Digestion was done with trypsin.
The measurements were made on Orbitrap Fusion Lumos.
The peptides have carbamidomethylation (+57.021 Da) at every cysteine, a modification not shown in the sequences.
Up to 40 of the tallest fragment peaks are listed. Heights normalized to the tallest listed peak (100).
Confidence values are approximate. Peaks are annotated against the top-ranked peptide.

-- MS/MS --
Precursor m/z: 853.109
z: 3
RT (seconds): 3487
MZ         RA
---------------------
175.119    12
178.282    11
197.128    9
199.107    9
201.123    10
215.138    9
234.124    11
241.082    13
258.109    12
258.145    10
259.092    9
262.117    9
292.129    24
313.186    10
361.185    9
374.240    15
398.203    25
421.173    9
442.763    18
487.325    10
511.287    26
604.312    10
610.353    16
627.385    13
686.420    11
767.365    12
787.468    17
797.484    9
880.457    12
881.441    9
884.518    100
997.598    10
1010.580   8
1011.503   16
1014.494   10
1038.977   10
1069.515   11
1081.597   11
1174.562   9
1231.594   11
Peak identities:
mz,ion
199.107,int. PT
241.082,int. EE-H2O
258.109,int. QE
258.145,y2-NH3
259.092,int. EE
292.129,int. QY
313.186,b3
374.240,y3
398.203,int. PTAQ
421.173,int. YQE
442.763,y8²⁺
487.325,y4
511.287,int. PTAQL
604.312,b5
610.353,int. PTAQLV
686.420,y6
767.365,b6
787.468,y7
880.457,b7
884.518,y8
997.598,y9
1011.503,b8
1174.562,b9
Top candidate: IAQQYYLMYQEEIPTAQLVQK (0.99)
Share of listed intensity explained: 70%
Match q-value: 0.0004
Precursor neutral mass: 2556.305 Da